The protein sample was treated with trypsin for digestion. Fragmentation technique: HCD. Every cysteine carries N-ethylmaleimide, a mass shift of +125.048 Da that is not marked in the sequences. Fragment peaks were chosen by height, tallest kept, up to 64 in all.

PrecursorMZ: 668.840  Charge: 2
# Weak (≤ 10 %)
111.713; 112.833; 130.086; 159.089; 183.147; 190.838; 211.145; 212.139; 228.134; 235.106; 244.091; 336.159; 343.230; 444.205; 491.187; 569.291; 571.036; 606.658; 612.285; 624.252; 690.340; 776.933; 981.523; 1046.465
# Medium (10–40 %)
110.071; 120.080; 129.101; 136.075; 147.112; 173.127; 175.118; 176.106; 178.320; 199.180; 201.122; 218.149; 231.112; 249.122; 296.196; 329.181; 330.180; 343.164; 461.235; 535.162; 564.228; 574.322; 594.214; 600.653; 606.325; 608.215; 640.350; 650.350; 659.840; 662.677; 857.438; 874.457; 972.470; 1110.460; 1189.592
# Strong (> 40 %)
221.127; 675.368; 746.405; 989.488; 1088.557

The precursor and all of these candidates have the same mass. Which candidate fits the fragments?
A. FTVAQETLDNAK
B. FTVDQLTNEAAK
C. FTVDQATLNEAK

C.

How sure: confident
Peak labels:
y1: 147.112
y2: 218.149
y4: 461.235
y5: 574.322
y6: 675.368
y7: 746.405
y8: 874.457
y9: 989.488
y10: 1088.557
y11: 1189.592
b2: 249.122
y1-H2O: 129.101
y1-NH3: 130.086
y2-NH3: 201.122
y3-H2O: 329.181
y4-NH3: 444.205
y8-NH3: 857.438
b2-H2O: 231.112
b3-H2O: 330.180
b9-H2O: 972.470
a2: 221.127
prec-H2O++: 659.840
internal LN: 228.134
internal DQ: 244.091
immonium F: 120.080